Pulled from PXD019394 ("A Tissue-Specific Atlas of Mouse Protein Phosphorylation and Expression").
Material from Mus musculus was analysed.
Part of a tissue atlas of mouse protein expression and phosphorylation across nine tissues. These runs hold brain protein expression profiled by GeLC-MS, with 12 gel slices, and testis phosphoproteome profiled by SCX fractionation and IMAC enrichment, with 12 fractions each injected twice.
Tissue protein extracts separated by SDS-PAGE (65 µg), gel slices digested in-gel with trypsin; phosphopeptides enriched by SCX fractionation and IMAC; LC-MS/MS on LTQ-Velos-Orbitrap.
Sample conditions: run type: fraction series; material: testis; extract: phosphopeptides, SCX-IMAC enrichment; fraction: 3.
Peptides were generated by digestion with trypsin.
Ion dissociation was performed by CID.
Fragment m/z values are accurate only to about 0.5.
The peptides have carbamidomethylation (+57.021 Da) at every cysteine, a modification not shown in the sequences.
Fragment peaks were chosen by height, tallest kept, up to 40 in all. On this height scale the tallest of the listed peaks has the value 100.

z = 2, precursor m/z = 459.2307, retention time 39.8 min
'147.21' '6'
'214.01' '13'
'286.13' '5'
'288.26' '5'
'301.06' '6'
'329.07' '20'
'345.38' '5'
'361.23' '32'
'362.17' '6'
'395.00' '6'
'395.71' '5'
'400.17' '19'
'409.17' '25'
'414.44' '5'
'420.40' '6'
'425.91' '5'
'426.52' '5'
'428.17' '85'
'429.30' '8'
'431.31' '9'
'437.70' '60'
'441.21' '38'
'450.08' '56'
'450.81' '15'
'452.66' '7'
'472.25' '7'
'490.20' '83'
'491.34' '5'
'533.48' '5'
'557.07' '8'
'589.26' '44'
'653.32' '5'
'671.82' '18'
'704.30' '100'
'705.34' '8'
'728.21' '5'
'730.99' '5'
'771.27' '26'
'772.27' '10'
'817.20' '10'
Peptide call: [Carbamyl]-GLDVEDVK (confidence 90%)
Molecular formula: C38H64N10O16
Precursor mass error: -3.6 ppm
Matched intensity: 73%
Bond coverage: 6 of 7
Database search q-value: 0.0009
Observed mass: 916.447 Da
Fragment annotation:
mz,ion
361.23,y3 +DVK
490.20,y4 +E
589.26,y5 +V
704.30,y6 +D
817.20,y7 +L
409.17,y7++
214.01,b2 +[Carbamyl]-GL
329.07,b3 +D
428.17,b4 +V
557.07,b5 +E
771.27,b7 +DV
472.25,y4-H2O
286.13,y5-H2O++
301.06,a3
400.17,a4 or y7-H2O++
450.08,precursor-H2O++
362.17,y3 M+1
429.30,b4 M+1
491.34,y4 M+1
705.34,y6 M+1
772.27,b7 M+1